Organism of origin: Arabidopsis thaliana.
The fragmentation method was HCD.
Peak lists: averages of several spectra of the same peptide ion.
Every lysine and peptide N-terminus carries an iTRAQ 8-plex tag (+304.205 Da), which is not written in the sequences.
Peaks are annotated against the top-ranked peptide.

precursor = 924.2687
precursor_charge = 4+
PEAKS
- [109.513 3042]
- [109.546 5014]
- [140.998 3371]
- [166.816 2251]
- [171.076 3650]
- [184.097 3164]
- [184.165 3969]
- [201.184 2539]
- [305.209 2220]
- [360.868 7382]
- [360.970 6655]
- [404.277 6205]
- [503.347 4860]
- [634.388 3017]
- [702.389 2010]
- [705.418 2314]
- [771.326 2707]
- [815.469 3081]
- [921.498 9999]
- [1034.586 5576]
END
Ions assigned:
y7: 702.39
y8 +I: 815.47
b1 +V: 404.28
b2 +V: 503.35
b3 +M: 634.39
b4 +A: 705.42
b6 +TD: 921.50
b7 +L: 1034.59
cleaved tag: 305.21
ID: VVMATDLLALTMLKPPGEFGADIVVGSGQR
Estimated confidence: very likely, 90%
PTMs: only the fixed ones
Chemical formula: C151[13C]14H277N41[15N]2O47S2
Calculated monoisotopic mass: 3693.0459 Da
Bond coverage: 8 of 29
From protein: Glycine dehydrogenase (decarboxylating) 2, mitochondrial (GLDP2, O80988)
Protein positions: 316-345